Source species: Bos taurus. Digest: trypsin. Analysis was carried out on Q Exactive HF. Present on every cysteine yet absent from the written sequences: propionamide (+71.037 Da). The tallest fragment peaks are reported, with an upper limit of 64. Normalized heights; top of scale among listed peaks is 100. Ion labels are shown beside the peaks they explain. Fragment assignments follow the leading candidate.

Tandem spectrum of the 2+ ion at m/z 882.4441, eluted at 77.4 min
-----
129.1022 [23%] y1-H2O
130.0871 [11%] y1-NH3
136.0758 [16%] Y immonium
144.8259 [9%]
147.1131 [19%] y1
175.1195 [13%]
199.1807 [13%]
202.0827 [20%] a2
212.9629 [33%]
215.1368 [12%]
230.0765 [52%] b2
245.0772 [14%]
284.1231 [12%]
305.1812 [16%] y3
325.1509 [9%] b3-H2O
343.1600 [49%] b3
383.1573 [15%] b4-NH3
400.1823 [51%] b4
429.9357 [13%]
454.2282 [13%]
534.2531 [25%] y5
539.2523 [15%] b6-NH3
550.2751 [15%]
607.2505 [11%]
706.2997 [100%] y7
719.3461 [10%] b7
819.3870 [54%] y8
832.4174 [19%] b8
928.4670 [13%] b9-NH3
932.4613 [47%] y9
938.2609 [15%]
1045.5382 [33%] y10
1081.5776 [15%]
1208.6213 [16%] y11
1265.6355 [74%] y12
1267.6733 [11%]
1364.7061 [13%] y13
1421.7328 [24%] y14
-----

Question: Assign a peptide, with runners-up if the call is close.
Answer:
* NDLGVGYLLIGDNDSAK, high

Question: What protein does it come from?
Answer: Aspartyl/asparaginyl beta-hydroxylase (ASPH, Q28056), residues 454 to 470.

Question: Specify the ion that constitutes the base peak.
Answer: The peak at m/z 706.2997 belongs to y7, i.e. the last 7 residues (GDNDSAK), charge 1+.

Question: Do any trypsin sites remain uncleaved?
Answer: The peptide contains none.

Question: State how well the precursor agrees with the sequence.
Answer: The calculated value is m/z 882.4441, and the resulting error is -0.1 ppm.